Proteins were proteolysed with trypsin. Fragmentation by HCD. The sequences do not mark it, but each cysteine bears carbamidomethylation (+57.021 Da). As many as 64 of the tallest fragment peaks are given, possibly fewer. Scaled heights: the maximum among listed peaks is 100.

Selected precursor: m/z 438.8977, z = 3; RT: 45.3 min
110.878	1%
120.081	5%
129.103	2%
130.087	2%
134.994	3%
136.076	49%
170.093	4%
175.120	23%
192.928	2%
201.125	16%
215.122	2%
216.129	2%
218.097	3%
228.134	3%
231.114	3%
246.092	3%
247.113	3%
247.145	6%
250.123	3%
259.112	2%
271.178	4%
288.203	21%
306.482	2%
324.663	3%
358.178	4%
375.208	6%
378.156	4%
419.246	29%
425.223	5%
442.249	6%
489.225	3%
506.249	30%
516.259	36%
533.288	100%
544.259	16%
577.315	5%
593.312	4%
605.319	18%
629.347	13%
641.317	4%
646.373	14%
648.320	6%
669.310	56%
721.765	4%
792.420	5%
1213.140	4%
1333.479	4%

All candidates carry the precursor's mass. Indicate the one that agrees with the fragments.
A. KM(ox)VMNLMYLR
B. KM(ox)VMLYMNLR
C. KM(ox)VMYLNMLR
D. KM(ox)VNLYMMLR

Choice C (KM(ox)VMYLNMLR). Ion types: b and y; matched: 4 for A, 5 for B, 8 for C and 4 for D.

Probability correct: 0.99
Fragment annotation:
- y1, 175.120
- y2, 288.203
- y3, 419.246
- y4, 533.288
- y5, 646.373
- b3, 375.208
- b4, 506.249
- b5, 669.310
- y2-NH3, 271.178
- y4-NH3, 516.259
- y5-NH3, 629.347
- b2-NH3, 259.112
- b3-NH3, 358.178
- b4-CH4SO, 442.249
- b4-NH3, 489.225
- a5, 641.317
- internal-NM-CO, 218.097
- internal-LN, 228.134
- internal-NM, 246.092
- internal-M(ox)V, 247.113
- internal-M(ox)VM, 378.156
- Y immonium, 136.076